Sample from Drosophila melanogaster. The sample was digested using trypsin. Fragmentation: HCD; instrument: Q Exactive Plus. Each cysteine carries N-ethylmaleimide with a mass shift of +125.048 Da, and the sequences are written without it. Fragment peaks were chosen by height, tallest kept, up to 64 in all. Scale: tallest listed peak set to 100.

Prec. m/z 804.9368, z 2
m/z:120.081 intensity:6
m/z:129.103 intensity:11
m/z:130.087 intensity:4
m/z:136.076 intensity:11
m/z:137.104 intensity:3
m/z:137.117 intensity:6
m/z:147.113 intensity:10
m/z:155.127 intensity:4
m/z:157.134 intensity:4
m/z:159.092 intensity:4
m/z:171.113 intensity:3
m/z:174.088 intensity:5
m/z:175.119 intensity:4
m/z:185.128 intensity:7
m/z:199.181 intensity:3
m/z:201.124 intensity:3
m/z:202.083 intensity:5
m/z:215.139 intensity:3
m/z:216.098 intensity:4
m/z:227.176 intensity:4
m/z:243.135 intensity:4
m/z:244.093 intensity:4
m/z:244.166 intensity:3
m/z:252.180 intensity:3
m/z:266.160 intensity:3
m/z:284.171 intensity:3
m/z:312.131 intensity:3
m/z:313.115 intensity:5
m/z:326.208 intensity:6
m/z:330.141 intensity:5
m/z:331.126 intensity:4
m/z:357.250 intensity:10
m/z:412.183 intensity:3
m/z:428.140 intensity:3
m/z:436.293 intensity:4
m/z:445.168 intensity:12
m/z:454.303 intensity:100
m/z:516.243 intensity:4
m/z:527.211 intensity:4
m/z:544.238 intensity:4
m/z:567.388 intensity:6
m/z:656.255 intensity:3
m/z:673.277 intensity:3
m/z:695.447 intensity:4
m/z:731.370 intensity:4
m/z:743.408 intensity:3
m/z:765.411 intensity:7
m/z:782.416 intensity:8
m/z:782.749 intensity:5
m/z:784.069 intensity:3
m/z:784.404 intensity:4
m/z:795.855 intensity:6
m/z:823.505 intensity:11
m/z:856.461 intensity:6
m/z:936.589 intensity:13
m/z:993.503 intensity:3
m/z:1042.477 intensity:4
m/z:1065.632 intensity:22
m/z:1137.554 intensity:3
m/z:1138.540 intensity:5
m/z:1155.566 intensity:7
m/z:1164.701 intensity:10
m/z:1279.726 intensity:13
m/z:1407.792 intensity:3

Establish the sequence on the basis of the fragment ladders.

Given a precursor m/z of 804.9368 and a charge of 2+, the neutral mass equals 1607.859 Da.

y series read C-terminus first; origin at water plus a proton (19.018):
y1 147.113: +128.095 = K
y3 357.250: +210.137 = maybe L/I + P; order not shown
y4 454.303: +97.053 = P
y5 567.388: +113.085 = L/I
y6 695.447: +128.059 = Q
y7 823.505: +128.058 = Q
y8 936.589: +113.084 = L/I
y9 1065.632: +129.043 = E
y10 1164.701: +99.069 = V
y11 1279.726: +115.025 = D
y12 1407.792: +128.066 = Q
Mass difference, last y ion to MH+: 201.07 = maybe N + S; order not shown

Beginning at a proton (1.007), read the b ions from the N-terminus:
b2 202.083: +201.076 = maybe N + S; order not shown
b3 330.141: +128.058 = Q
b4 445.168: +115.027 = D
b5 544.238: +99.070 = V
b6 673.277: +129.039 = E
b ion 1042.477: +369.200 = an open gap
b ion 1155.566: +113.089 = L/I

Together the steps give [gap 201.076]QDVELQQLP[gap 210.137]K, with each open stretch written as its mass. I and L are not distinguished.

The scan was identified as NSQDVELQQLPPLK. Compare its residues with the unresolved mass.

The gap of 201.076 is NS, calculated 201.075.
The gap of 210.137 is PL, calculated 210.137.
The peptide's calculated mass is 1607.852 Da.

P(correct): 99%
Ion assignments: 147.113 (y1+ +K), 357.250 (y3+ +PL), 454.303 (y4+ +P), 567.388 (y5+ +L), 695.447 (y6+ +Q), 823.505 (y7+ +Q), 936.589 (y8+ +L), 1065.632 (y9+ +E), 1164.701 (y10+ +V), 1279.726 (y11+ +D), 1407.792 (y12+ +Q), 202.083 (b2+ +NS), 330.141 (b3+ +Q), 445.168 (b4+ +D), 544.238 (b5+ +V), 673.277 (b6+ +E), 1042.477 (b9+ +LQQ), 1155.566 (b10+ +L), 129.103 (y1-H2O+), 130.087 (y1-NH3+), 436.293 (y4-H2O+), 312.131 (b3-H2O+), 313.115 (b3-NH3+), 428.140 (b4-NH3+), 527.211 (b5-NH3+), 656.255 (b6-NH3+), 1137.554 (b10-H2O+), 1138.540 (b10-NH3+), 174.088 (a2+), 516.243 (a5+), 215.139 (internal EL-CO), 216.098 (internal SQ), 243.135 (internal EL), 244.093 (internal QD), 331.126 (internal SQD)